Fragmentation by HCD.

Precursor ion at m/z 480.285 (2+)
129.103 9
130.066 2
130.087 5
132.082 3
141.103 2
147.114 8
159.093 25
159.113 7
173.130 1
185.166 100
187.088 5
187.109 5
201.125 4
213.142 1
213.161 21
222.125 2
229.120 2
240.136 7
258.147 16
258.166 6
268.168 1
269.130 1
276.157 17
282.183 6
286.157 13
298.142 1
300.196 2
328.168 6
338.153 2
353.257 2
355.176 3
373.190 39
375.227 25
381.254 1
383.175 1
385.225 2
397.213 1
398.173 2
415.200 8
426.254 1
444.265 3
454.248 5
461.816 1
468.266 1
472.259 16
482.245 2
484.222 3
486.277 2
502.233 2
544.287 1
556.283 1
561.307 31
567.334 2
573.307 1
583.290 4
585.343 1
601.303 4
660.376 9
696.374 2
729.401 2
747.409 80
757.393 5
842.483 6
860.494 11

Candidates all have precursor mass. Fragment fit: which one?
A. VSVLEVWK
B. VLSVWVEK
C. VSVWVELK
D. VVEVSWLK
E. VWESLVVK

The answer is B. For the b and y ions, the match counts are 4 for A, 10 for B, 4 for C, 2 for D and 5 for E.

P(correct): 99%
Peak labels:
y1-H2O+ 129.103
y1-NH3+ 130.087
y1+ 147.114
Imm-W 159.093
SV-CO internal 159.113
LS-CO internal 173.130
a2+ 185.166
SV internal 187.109
LS internal 201.125
b2+ 213.161
VE internal 229.120
y2-H2O+ 258.147
y2+ 276.157
b3-H2O+ 282.183
VW internal 286.157
b3+ 300.196
SVW internal 373.190
y3+ 375.227
b4-H2O+ 381.254
VWV internal 385.225
WVE internal 415.200
SVWV internal 472.259
LSVW internal 486.277
y4+ 561.307
b5-H2O+ 567.334
b5+ 585.343
y5+ 660.376
y6-H2O+ 729.401
y6+ 747.409
y7-H2O+ 842.483
y7+ 860.494